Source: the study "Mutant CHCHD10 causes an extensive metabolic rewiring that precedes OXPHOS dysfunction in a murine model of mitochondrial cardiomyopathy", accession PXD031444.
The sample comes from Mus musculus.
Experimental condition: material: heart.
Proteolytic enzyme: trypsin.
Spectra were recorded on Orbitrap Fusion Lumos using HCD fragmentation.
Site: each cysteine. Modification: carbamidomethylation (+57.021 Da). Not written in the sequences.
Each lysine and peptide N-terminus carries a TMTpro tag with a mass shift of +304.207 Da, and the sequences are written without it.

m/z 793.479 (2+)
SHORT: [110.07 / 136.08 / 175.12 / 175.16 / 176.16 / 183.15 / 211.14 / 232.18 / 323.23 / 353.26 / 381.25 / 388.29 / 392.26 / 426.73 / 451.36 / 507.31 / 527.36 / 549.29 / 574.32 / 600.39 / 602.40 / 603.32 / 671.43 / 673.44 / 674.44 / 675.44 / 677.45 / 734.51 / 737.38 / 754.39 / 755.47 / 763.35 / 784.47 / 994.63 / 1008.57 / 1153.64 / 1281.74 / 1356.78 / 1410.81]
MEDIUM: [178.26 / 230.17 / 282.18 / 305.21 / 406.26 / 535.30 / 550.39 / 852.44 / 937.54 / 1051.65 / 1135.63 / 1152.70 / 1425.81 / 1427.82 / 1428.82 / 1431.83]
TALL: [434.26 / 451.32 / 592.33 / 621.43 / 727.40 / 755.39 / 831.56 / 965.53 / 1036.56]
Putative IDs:
1) ETGYPLAVK (confidence 99%)
PTMs: only the fixed ones
Monoisotopic mass: 1584.9372 Da
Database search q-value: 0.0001
Measured neutral mass: 1584.943 Da
Matched peaks:
- imm(Y), 136.08
- internal PL-CO, 183.15
- internal PL, 211.14
- internal PLA, 282.18
- whole tag, 305.21
- internal PLAV, 381.25
- a(1)+, 406.26
- b(1)+, 434.26
- y(1)+, 451.32
- a(2)+, 507.31
- b(2)+, 535.30
- y(2)+, 550.39
- b(3)-H2O+, 574.32
- b(3)+, 592.33
- y(3)+, 621.43
- a(4)+, 727.40
- y(4)+, 734.51
- b(4)-H2O+, 737.38
- b(4)+, 755.39
- precursor-H2O++, 784.47
- y(5)+, 831.56
- b(5)+, 852.44
- a(6)+, 937.54
- b(6)+, 965.53
- y(6)+, 994.63
- a(7)+, 1008.57
- b(7)+, 1036.56
- y(7)+, 1051.65
- b(8)+, 1135.63
- y(8)+, 1152.70